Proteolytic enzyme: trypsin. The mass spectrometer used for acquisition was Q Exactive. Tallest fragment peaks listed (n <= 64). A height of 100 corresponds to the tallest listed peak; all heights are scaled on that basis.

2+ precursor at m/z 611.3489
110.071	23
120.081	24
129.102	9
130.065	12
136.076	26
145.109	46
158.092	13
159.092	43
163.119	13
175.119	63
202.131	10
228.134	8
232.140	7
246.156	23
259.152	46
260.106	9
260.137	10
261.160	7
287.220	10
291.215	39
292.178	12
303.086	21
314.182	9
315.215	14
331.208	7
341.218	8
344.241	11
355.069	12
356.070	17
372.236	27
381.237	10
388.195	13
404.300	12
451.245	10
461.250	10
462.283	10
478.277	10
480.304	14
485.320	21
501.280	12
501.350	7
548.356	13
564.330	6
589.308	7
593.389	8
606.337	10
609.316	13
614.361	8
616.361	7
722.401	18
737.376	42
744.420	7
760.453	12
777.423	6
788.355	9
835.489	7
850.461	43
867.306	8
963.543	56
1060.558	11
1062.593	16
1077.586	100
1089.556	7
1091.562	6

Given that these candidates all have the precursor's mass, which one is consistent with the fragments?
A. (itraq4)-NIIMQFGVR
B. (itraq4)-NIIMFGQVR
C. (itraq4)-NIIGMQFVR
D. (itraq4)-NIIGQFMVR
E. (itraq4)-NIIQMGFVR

A. Matching the b and y ions to the spectrum gives 12 for A, 9 for B, 7 for C, 7 for D and 10 for E.

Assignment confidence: confident, 99%
Ion assignments:
120.081: immonium F
145.109: intact tag
158.092: y1-NH3+
175.119: y1+
259.152: b1+
314.182: y3-NH3+
331.208: y3+
344.241: a2+
372.236: b2+
461.250: y4-NH3+
478.277: y4+
485.320: b3+
589.308: y5-NH3+
606.337: y5+
616.361: b4+
737.376: y6+
744.420: b5+
850.461: y7+
963.543: y8+